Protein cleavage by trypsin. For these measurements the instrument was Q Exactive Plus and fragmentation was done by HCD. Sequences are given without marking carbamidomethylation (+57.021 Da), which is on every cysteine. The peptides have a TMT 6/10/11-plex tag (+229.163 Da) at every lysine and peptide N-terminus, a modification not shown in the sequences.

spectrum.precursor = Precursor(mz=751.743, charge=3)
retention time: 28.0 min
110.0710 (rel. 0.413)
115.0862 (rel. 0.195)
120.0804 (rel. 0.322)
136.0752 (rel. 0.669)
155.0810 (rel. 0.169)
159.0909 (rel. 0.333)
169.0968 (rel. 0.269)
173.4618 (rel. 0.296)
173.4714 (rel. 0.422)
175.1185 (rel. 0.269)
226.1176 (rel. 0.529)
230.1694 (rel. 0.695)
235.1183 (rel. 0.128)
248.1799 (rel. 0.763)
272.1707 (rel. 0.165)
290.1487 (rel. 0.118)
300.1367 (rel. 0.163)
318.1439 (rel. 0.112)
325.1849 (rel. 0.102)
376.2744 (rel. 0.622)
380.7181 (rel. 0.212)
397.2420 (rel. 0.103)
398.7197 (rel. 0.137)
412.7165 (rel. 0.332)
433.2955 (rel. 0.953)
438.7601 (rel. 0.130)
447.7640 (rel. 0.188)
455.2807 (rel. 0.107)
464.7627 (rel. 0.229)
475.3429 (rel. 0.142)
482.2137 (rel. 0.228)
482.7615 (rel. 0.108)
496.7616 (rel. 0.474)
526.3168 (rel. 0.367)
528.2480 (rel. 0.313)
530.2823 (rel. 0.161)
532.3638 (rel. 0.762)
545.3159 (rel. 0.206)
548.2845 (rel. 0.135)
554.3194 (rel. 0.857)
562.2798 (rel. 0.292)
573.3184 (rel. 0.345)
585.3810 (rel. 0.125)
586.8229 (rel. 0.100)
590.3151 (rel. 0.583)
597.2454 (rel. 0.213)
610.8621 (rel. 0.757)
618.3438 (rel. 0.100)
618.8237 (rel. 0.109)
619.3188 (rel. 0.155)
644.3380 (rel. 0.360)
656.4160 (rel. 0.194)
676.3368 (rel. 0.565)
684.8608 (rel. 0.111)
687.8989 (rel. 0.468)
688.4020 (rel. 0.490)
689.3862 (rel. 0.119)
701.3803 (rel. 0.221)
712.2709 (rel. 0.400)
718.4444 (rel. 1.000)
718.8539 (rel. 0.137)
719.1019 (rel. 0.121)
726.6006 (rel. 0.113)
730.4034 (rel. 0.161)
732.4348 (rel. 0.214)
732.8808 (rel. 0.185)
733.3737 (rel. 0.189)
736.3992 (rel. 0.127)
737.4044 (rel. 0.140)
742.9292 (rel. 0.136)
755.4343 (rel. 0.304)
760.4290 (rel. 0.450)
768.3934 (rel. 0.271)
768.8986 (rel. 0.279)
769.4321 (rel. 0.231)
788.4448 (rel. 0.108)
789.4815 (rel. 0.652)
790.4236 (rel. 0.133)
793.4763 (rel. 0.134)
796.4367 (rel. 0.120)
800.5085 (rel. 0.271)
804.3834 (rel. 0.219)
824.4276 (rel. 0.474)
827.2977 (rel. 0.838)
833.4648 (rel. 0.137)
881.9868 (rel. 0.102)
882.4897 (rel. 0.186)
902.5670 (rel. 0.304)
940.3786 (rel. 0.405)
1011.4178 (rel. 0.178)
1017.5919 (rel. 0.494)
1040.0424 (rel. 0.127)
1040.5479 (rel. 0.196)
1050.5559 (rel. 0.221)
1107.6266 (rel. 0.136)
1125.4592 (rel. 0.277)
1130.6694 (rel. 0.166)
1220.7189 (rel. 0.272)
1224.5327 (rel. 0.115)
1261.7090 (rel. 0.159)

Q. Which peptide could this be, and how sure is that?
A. M(+15.99)AAAPHPAMIDLAWVGK
Certainty: 0.99
Competing matches: -

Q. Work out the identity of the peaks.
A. 110.07 = Imm-H, 159.09 = Imm-W, 230.17 = tag ion, 300.14 = int PAM, 376.27 = y1, 412.72 = b6²⁺, 433.30 = y2, 455.28 = b3-CH4SO, 496.76 = b8²⁺, 526.32 = b4-CH4SO, 528.25 = int PAMID, 532.36 = y3, 562.28 = b9²⁺, 590.32 = b4, 618.82 = b10²⁺, 676.34 = b11²⁺, 718.44 = y4, 732.88 = b12²⁺, 760.43 = b6-CH4SO, 768.39 = b13²⁺, 768.90 = b13²⁺+i, 789.48 = y5, 796.44 = a6, 824.43 = b6, 902.57 = y6, 1017.59 = y7, 1130.67 = y8, 1261.71 = y9

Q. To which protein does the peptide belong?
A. Uncharacterized protein (CTHT_0042090, G0SAF5, Chaetomium thermophilum), residues 95 to 111.

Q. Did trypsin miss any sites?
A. The peptide contains none.

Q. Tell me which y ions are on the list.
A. y1, y2, y3, y4, y5, y6, y7, y8 and y9.

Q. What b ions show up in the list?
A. b4, b6, b8, b9, b10, b11, b12 and b13.